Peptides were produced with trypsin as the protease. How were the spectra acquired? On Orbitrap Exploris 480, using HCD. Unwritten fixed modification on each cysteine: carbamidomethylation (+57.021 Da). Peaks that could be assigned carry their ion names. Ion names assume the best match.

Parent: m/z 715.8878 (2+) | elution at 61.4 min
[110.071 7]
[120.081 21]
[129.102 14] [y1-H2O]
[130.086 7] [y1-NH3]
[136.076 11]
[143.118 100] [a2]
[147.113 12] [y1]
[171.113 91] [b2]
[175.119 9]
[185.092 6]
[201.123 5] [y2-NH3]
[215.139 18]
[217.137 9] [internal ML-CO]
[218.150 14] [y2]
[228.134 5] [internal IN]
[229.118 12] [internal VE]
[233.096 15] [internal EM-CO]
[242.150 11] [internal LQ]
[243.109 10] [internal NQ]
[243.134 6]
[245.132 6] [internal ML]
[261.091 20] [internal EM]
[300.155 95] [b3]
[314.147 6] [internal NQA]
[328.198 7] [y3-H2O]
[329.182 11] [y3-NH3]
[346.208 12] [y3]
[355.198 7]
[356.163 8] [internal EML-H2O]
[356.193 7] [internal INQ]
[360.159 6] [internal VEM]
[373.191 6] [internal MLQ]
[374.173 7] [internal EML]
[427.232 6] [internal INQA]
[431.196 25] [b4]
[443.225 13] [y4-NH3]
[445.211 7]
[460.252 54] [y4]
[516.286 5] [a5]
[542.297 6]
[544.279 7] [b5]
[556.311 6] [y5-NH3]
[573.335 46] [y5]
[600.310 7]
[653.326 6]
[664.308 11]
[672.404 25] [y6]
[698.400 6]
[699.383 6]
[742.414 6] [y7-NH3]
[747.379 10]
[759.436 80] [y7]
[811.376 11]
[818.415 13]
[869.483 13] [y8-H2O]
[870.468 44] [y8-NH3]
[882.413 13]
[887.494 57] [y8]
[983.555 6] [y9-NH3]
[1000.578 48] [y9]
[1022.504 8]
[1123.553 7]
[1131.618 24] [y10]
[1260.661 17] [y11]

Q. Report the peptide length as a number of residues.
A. 13 amino acid residues.

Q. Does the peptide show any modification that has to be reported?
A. The answer is no.

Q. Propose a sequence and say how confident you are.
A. AVEMLQSVINQAK
Probability correct: 99%

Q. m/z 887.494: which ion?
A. The ion y8 accounts for m/z 887.494: the last 8 residues (QSVINQAK), charge 1+.

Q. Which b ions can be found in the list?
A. b2, b3, b4 and b5.

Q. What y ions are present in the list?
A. y1, y2, y3, y4, y5, y6, y7, y8, y9, y10 and y11.